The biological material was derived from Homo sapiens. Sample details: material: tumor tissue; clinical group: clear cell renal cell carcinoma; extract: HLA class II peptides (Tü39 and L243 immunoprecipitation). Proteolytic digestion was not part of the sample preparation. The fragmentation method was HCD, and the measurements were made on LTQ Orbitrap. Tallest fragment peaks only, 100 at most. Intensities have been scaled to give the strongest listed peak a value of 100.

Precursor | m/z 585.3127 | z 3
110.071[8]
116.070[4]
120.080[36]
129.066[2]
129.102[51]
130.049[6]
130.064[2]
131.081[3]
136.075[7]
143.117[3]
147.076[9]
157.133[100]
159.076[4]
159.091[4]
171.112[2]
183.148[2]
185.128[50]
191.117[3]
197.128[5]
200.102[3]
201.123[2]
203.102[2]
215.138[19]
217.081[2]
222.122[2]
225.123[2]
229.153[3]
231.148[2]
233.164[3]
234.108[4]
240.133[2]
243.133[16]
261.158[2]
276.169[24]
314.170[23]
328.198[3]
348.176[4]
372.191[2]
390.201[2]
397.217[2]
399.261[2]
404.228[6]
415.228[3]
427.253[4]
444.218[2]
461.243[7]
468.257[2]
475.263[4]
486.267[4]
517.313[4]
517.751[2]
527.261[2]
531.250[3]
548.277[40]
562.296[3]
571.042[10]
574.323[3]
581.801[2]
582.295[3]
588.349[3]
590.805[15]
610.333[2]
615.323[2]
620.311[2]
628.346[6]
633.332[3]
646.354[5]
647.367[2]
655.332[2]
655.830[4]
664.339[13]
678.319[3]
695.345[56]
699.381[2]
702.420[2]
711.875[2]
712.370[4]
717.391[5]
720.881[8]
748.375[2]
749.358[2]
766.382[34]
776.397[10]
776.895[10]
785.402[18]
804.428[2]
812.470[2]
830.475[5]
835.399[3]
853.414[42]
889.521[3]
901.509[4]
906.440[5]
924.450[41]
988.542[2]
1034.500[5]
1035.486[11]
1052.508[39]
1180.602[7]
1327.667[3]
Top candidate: ALEIFKQASAFSRASQ, 99%
Calculated monoisotopic mass: 1752.9159 Da | Bonds covered: 13 of 15 | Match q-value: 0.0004 | From protein: Transforming growth factor-beta-induced protein ig-h3 (TGFBI, Q15582) | Protein positions: 650-665 | Observed mass: 1752.916 Da | Order not shown by the fragments: A1-L2, R13-A14
What each peak is: imm F at 120.08, y1-H2O at 129.07, y1-NH3 at 130.05, int AS-CO at 131.08, y1 at 147.08, a2 at 157.13, int AS at 159.08, b2 at 185.13, int QA at 200.10, int LE-CO at 215.14, y2-NH3 at 217.08, y4-H2O++ at 222.12, int LE-H2O at 225.12, int IF-CO at 233.16, y2 at 234.11, int LE at 243.13, int IF at 261.16, int FK at 276.17, b3 at 314.17, int KQA at 328.20, y6++ at 348.18, int EIF-H2O at 372.19, int EIF at 390.20, a4 at 399.26, int FKQ at 404.23, int KQAS at 415.23, b4 at 427.25, y4-NH3 at 444.22, y4 at 461.24, int FKQA at 475.26, b9-NH3++ at 486.27, int IFKQ at 517.31, y10-H2O++ at 517.75, y5-NH3 at 531.25, y5 at 548.28, b5 at 574.32, y11-H2O++ at 581.80, y11-NH3++ at 582.30, y11++ at 590.81, y12-H2O++ at 655.33, y12-NH3++ at 655.83, y12++ at 664.34, y6-NH3 at 678.32, y6 at 695.35, b6 at 702.42, y13-H2O++ at 711.88, y13-NH3++ at 712.37, y13++ at 720.88, y7-H2O at 748.38, y7-NH3 at 749.36, y7 at 766.38, y14-H2O++ at 776.40, y14-NH3++ at 776.90, y14++ at 785.40, b15++ at 804.43, b7-H2O at 812.47, b7 at 830.48, y8-H2O at 835.40, y8 at 853.41, b8 at 901.51, y9-H2O at 906.44, y9 at 924.45, b9 at 988.54, y10-H2O at 1034.50, y10-NH3 at 1035.49, y10 at 1052.51, y11 at 1180.60, y12 at 1327.67